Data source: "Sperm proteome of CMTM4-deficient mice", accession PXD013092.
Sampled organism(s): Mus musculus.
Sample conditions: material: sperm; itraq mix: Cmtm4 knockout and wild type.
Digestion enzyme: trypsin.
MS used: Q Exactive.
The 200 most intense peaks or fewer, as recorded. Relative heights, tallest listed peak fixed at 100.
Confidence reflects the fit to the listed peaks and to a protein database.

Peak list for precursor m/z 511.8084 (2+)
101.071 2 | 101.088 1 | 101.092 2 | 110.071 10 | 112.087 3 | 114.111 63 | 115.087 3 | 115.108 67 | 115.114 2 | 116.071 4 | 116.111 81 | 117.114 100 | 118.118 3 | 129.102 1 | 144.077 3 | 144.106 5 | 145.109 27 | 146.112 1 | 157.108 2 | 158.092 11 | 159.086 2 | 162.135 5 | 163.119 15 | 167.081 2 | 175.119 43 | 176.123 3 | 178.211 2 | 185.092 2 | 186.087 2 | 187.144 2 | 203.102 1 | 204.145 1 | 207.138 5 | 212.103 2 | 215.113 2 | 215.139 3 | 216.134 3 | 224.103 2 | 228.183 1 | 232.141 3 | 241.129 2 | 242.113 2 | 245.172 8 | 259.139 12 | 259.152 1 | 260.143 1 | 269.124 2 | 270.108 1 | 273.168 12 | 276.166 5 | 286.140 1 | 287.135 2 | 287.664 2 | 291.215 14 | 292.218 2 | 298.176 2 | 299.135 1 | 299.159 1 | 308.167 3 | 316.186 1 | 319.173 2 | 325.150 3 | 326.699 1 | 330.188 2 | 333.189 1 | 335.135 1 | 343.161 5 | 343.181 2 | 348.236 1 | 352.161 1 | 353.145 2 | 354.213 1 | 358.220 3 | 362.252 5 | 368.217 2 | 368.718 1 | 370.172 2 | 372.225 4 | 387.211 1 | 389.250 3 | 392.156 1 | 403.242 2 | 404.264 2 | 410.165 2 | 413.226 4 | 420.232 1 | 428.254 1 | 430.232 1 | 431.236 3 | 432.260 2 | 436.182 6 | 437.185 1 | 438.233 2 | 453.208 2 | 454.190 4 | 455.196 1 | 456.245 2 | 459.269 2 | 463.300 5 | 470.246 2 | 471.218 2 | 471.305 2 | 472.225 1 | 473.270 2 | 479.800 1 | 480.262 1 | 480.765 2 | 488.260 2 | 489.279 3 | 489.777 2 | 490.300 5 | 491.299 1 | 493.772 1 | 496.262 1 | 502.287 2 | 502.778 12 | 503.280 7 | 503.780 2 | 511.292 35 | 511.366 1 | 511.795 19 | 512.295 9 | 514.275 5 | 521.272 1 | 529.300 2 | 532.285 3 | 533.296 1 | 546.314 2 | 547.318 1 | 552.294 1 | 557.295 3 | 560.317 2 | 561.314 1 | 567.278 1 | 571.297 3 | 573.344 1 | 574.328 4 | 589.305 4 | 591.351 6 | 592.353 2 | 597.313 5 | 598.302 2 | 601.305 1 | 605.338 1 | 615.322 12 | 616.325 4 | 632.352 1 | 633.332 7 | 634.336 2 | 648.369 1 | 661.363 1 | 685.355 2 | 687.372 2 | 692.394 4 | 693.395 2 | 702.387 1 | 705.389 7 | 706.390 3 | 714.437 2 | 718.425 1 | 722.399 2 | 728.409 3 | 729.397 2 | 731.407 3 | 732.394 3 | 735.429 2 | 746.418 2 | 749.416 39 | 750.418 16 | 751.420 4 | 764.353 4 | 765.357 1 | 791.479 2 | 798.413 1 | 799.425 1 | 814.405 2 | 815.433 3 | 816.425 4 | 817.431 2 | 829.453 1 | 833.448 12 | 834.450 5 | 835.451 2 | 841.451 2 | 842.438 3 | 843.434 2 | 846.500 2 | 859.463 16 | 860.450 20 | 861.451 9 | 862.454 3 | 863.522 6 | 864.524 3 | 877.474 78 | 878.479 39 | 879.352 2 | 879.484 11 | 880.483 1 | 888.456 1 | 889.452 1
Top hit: (+144.10)-SSLQTAK(+144.10) (90%)
PTMs: an iTRAQ 4-plex tag on the N-terminus and an iTRAQ 4-plex tag on K7
Elemental formula: C38[13C]6H79N11[15N]2O14
Calculated mass: 1021.6011 Da
Backbone bonds with an ion: 6 of 6
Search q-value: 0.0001
Measured neutral mass: 1021.602 Da
Residues the ladder does not order: none
Peak annotations: 101.071 = immonium Q, 114.111 = tag reporter, 115.108 = tag reporter, 115.114 = tag reporter, 116.111 = tag reporter, 117.114 = tag reporter, 118.118 = tag reporter 13C, 145.109 = tag ion, 146.112 = tag ion 13C, 204.145 = a1, 232.141 = b1, 291.215 = y1, 292.218 = y1 13C, 319.173 = b2, 362.252 = y2, 404.264 = a3, 432.260 = b3, 463.300 = y3, 560.317 = b4, 573.344 = y4-H2O, 574.328 = y4-NH3, 591.351 = y4, 592.353 = y4 13C, 661.363 = b5, 732.394 = b6, 791.479 = y6